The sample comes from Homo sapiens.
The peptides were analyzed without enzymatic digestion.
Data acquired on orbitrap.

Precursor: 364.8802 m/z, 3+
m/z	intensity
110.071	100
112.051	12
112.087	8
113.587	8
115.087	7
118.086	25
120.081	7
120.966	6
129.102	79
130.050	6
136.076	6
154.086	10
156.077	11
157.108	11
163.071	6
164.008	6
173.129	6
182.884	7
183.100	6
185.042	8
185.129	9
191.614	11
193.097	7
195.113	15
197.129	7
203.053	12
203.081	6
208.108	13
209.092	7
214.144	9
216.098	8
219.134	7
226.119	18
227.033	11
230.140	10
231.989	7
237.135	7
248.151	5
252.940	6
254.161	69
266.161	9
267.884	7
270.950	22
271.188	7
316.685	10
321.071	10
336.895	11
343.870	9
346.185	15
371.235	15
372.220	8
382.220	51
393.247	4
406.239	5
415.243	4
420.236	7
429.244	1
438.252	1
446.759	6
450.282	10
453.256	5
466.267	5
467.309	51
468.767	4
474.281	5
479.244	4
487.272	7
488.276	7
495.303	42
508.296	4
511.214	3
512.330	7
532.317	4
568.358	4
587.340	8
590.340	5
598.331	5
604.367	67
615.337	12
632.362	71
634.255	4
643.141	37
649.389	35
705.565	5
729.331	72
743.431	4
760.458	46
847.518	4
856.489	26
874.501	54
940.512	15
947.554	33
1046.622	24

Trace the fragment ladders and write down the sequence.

The neutral mass is 1091.619 Da for the 3+ precursor at m/z 364.8802.

y ladder, starting at 19.018 for water plus a proton, read from the C-terminus:
y1 118.086: +99.068 = V
y2 219.134: +101.048 = T
y ion 598.331: +379.197 = residues left unassigned
Intact peptide (MH+) less the final y ion: 494.30 = residues left unassigned

From the N-terminus, the b series, with one proton (1.007) as its origin:
b2 254.161: +253.154 = a gap that could be P + R
b3 382.220: +128.059 = Q
b4 495.303: +113.083 = L/I
b5 632.362: +137.059 = H
b6 760.458: +128.096 = K
b7 874.501: +114.043 = N
The last b ion falls 200.11 short of MH+ minus water, which corresponds to a gap that could be L/I + S, or T + V

Putting the steps together: {253.154}QLHKNTV. This is not a full sequence. L stands for leucine or isoleucine, which have the same mass.

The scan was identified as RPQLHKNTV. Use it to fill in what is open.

RP weighs 253.154, for the gap of 253.154.
Its calculated mass is 1091.620 Da, and the precursor gives 1091.619.

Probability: 99%
Peak assignments: H immonium = 110.071, R-NH3 immonium = 112.087, y1 = 118.086, b3-NH3(2+) = 183.100, b3(2+) = 191.614, y2 = 219.134, b2-NH3 = 237.135, b2 = 254.161, b5(2+) = 316.685, b6-NH3(2+) = 372.220, b3 = 382.220, y7(2+) = 420.236, b7-NH3(2+) = 429.244, a4 = 467.309, y8(2+) = 468.767, b8(2+) = 488.276, b4 = 495.303, y5 = 598.331, a5 = 604.367, b5-NH3 = 615.337, b5 = 632.362, b6-NH3 = 743.431, b6 = 760.458, b7-H2O = 856.489, b7 = 874.501